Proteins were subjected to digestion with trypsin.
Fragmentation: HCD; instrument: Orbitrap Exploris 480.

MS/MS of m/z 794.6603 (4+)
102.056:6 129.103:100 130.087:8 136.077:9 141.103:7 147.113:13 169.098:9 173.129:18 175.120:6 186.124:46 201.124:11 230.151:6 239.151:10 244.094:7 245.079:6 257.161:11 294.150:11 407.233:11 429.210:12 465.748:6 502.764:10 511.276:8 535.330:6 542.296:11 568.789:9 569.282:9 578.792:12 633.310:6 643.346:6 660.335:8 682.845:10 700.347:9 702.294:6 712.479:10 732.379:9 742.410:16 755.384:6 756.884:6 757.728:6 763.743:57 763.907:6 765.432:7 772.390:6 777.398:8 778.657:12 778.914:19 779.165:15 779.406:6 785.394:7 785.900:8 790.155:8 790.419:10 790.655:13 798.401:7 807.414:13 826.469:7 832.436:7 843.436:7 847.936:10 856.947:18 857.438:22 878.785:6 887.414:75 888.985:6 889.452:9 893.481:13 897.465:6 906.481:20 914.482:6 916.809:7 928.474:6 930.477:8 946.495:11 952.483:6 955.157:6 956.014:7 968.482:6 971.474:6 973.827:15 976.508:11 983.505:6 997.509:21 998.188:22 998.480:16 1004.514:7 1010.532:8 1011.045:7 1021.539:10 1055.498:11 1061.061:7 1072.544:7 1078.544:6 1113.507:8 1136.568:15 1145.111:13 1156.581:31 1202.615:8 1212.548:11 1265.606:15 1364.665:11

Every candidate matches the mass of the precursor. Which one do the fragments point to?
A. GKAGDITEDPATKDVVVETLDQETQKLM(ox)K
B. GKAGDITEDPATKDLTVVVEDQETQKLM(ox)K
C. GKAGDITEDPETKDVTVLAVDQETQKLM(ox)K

It's B: GKAGDITEDPATKDLTVVVEDQETQKLM(ox)K.

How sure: 99%
Ion assignments: 129.103 [y1-H2O] | 887.414 [b9] | 763.743 [y20³⁺] | 186.124 [b2] | 997.509 [y27³⁺] | 906.481 [b18²⁺] | 778.914 [prec-CH4SO⁴⁺ isotope] | 856.947 [b17²⁺] | 173.129 [int TV-CO] | 779.165 [prec-CH4SO⁴⁺ 2nd isotope] | 973.827 [y26³⁺] | 1265.606 [y10] | 1136.568 [y9] | 893.481 [y7] | 1145.111 [y20²⁺] | 807.414 [b16²⁺] | 147.113 [y1] | 778.657 [prec-CH4SO⁴⁺] | 429.210 [b5] | 542.296 [b6] | 257.161 [b3] | 201.124 [int TV] | 294.150 [y2] | 407.233 [y3] | 946.495 [y16²⁺] | 1055.498 [b11] | 1364.665 [y11] | 847.936 [b17-H2O²⁺] | 1021.539 [y8] | 239.151 [b3-H2O] | 502.764 [y8-NH3²⁺] | 682.845 [y11²⁺] | 700.347 [b14²⁺] | 568.789 [y9²⁺] | 169.098 [b2-NH3] | 732.379 [y12²⁺] | 790.155 [prec-H2O⁴⁺] | 511.276 [y8²⁺] | 130.087 [y1-NH3] | 1202.615 [y21²⁺] | 1010.532 [y17²⁺] | 798.401 [b16-H2O²⁺] | 1004.514 [y8-NH3] | 832.436 [y14²⁺] | 956.014 [b19²⁺] | 244.094 [int DQ] | 1061.061 [y18²⁺] | 756.884 [b15²⁺] | 878.785 [y23³⁺] | 102.056 [imm. E] | 245.079 [int ED] | 888.985 [y15²⁺] | 535.330 [y4] | 633.310 [y10²⁺] | 643.346 [b7] | 230.151 [y2-CH4SO] | 897.465 [b18-H2O²⁺] | 772.390 [b8]